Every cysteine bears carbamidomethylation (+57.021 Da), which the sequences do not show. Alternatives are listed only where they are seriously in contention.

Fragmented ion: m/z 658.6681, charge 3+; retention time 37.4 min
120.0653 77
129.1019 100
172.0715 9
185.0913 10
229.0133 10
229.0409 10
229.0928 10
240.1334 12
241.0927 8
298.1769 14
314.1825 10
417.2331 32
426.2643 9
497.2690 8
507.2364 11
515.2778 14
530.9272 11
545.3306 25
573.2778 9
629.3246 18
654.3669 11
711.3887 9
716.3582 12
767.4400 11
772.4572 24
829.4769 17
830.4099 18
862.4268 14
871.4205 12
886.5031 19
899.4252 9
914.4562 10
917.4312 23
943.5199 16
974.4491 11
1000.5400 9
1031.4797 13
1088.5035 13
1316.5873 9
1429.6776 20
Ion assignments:
120.0653  y1
172.0715  int(GGG)
185.0913  int(PS)
229.0928  int(GGGG)
240.1334  b2-H2O
298.1769  int(PSI)
417.2331  y4
497.2690  b5-H2O
507.2364  b13-H2O^2+
515.2778  b5
545.3306  y5
629.3246  b7
716.3582  b8
772.4572  y8
829.4769  y9
830.4099  b10
862.4268  b22-H2O^2+
871.4205  b22^2+
886.5031  y10
899.4252  b11-H2O
914.4562  y23-H2O^2+
917.4312  b11
943.5199  y11
974.4491  b12
1000.5400  y12
1031.4797  b13
1088.5035  b14
1316.5873  b18
1429.6776  b19
Leading candidate: KEGSIGGSGGSGGGGGGGLKPSIT
Confidence: 99%
Could also be: nothing close
Mods: none
Molecular formula: C80H136N26O32
Calculated monoisotopic mass: 1972.9814 Da
Error: +0.5 ppm
Matched intensity: 71%
Protein: Ras/Rap GTPase-activating protein SynGAP (SYNGAP1, Q96PV0)
Position in protein: 1111-1134
Precursor neutral mass: 1972.982 Da
Order not fixed by the main ion series: K1-I5, P21-S22

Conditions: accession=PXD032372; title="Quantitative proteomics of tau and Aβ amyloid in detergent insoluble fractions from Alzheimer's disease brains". Taxon: Homo sapiens. Sample conditions: material: frontal cortex; clinical group: Alzheimer's disease. Proteins were cut into peptides with Lys-N. Acquired on Orbitrap Eclipse with HCD.